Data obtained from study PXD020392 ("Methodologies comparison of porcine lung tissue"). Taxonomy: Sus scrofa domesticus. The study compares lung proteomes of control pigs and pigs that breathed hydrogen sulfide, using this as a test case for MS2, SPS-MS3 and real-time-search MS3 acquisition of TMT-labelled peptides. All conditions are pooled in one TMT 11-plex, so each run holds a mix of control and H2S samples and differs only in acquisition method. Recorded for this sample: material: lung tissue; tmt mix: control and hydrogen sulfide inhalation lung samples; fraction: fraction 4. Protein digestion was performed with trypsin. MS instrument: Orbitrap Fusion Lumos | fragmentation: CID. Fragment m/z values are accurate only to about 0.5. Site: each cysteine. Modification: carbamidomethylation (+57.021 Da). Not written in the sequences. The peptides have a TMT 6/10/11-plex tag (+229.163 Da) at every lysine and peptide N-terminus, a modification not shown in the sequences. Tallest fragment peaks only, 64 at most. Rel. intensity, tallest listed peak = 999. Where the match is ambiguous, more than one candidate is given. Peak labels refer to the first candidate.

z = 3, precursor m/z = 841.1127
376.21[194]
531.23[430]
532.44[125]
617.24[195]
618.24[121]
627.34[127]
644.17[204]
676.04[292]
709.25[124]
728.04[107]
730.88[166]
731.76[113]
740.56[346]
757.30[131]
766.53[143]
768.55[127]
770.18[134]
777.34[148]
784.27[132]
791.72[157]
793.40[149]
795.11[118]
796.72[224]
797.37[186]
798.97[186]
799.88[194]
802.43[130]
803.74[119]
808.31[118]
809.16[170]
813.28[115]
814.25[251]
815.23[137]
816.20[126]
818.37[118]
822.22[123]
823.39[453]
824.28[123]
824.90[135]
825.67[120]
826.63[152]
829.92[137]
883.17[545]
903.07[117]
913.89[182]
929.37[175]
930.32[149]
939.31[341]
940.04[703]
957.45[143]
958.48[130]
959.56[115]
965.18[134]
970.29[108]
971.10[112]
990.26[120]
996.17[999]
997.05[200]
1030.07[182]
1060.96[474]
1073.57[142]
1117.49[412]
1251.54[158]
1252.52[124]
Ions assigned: 531.23: y(4); 644.17: y(5) +L; 757.30: y(6) +L; 814.25: y(7) +G; 929.37: y(8) +D; 965.18: y(17)^2; 1251.54: b(9); 676.04: b(10)^2 +V; 740.56: b(11)^2 +E; 796.72: b(12)^2 +L; 883.17: b(14)^2 +DG; 939.31: b(15)^2 +L; 996.17: b(16)^2 +L; 1060.96: b(17)^2 +E; 1117.49: b(18)^2 +I; 815.23: y(7) 13C; 1252.52: b(9) 13C
Top hit: FESEDLTSIVELDGLLEINR
Confidence: good, 90%
Modified residues: only the fixed ones
Calculated monoisotopic mass: 2520.3162 Da
Mass error: +0.0 ppm
Matched intensity: 42%
Observed mass: 2520.316 Da
Order taken from the database: F1-S3, E4-I9, N19-R20